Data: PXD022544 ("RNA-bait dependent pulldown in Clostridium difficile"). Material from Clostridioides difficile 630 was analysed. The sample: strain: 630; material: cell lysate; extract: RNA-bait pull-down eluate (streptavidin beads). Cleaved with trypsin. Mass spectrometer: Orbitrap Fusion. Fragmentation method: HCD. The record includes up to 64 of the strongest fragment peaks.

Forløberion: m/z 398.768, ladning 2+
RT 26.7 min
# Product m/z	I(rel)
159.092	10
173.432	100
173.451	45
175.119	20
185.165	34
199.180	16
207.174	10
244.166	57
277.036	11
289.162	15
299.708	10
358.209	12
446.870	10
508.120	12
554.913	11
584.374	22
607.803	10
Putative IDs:
1. IVLLNPK (high)
Modified residues: none
Monoisotopic mass: 795.5218 Da
Intensity explained: 31%
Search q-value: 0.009
Neutral mass: 795.521 Da
Ions assigned: a2 at 185.165, y2 at 244.166, y3 at 358.209, y5 at 584.374